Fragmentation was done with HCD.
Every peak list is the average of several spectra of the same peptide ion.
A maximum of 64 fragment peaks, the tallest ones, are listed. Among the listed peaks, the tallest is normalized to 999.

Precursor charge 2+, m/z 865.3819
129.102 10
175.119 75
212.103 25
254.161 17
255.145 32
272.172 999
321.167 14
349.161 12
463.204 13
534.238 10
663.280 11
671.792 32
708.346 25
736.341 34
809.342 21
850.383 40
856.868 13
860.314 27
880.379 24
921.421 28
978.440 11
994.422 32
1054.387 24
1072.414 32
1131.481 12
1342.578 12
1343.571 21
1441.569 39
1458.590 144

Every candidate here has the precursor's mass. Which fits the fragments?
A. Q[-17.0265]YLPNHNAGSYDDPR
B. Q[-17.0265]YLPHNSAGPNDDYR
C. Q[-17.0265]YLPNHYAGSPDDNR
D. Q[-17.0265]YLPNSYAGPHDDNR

A, Q[-17.0265]YLPNHNAGSYDDPR. Matched b and y ion counts: 14 for A, 5 for B, 7 for C and 5 for D.

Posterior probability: 99%
Labelled peaks: 175.119: y1, 212.103: PN internal, 254.161: y2-H2O, 255.145: y2-NH3, 272.172: y2, 349.161: PNH internal, 463.204: PNHN internal, 534.238: PNHNA internal, 663.280: b12-H2O^2, 671.792: y12^2, 708.346: a6, 736.341: b6, 809.342: y7, 850.383: b7, 856.868: precursor-NH3^2, 880.379: y8, 921.421: b8, 978.440: b9, 994.422: y9, 1131.481: y10, 1342.578: y12, 1343.571: b12, 1441.569: b13-NH3, 1458.590: b13